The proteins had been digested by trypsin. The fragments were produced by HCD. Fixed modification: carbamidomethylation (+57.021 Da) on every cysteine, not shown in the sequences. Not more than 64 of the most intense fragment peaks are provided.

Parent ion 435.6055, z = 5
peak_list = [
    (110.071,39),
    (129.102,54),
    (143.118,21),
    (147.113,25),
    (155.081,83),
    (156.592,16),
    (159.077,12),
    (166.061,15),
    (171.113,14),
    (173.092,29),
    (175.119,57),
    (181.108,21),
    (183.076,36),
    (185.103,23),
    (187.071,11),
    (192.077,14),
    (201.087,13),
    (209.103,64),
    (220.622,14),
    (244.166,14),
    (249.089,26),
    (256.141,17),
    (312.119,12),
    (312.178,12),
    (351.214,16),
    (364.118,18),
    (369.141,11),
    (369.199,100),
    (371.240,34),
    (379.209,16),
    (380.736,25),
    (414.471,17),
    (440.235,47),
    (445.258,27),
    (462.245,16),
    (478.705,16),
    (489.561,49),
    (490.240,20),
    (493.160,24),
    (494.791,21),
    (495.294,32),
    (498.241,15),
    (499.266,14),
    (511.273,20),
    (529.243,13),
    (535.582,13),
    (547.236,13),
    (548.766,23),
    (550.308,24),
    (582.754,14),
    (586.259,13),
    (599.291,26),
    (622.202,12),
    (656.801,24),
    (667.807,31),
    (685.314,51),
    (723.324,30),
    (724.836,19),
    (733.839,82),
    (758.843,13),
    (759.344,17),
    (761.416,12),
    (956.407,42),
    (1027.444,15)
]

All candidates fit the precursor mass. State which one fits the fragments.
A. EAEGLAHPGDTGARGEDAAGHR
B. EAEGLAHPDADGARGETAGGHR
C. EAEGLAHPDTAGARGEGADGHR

The peptide is EAEGLAHPGDTGARGEDAAGHR (A). A count of matched b and y ions gives 16 for A, 9 for B and 9 for C.

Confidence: 99%
Labelled peaks:
175.119: y(1) +R
312.178: y(2) +H
156.592: y(2)++
369.199: y(3) +G
185.103: y(3)++
440.235: y(4) +A
220.622: y(4)++
511.273: y(5) +A
256.141: y(5)++
548.766: y(11)++
599.291: y(12)++ +T
656.801: y(13)++ +D
685.314: y(14)++ +G
733.839: y(15)++ +P
489.561: y(15)+++
201.087: b(2) +EA
724.836: y(15)-H2O++
183.076: b(2)-H2O
312.119: b(3)-H2O
369.141: b(4)-H2O
173.092: a(2)
143.118: internal GL-CO
155.081: internal PG
159.077: internal TG
171.113: internal GL
181.108: internal AH-CO
187.071: internal EG
209.103: internal AH
379.209: internal GLAH
110.071: immonium H